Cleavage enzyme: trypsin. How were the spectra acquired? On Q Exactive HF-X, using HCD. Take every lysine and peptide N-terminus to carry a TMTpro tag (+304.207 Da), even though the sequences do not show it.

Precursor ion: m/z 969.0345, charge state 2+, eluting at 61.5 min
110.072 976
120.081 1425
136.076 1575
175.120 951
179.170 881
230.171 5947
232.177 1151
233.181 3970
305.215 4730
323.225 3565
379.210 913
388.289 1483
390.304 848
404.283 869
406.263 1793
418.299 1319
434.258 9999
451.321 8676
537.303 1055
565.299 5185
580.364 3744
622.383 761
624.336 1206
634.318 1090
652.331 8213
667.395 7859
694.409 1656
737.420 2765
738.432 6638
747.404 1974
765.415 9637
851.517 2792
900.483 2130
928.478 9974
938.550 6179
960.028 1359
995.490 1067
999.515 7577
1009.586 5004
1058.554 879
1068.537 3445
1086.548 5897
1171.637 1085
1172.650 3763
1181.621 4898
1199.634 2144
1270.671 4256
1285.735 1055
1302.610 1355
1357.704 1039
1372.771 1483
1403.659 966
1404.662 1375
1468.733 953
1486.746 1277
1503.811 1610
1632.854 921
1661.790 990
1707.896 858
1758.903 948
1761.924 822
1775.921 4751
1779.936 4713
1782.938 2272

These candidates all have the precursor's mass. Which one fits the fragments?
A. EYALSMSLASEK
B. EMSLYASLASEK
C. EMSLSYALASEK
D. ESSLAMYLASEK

The answer is B.

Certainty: 99%
Marked peaks:
451.32 y1
580.36 y2
667.40 y3
738.43 y4
851.52 y5
938.55 y6
1009.59 y7
1172.65 y8
1285.74 y9
1372.77 y10
1503.81 y11
434.26 b1
565.30 b2
652.33 b3
765.42 b4
928.48 b5
999.52 b6
1086.55 b7
1199.63 b8
1270.67 b9
1357.70 b10
1486.75 b11
634.32 b3-18
747.40 b4-18
1068.54 b7-18
1181.62 b8-18
1468.73 b11-18
406.26 a1
537.30 a2
624.34 a3
737.42 a4
900.48 a5
1058.55 a7
1171.64 a8
960.03 precursor-18^2
136.08 imm Y
305.22 whole tag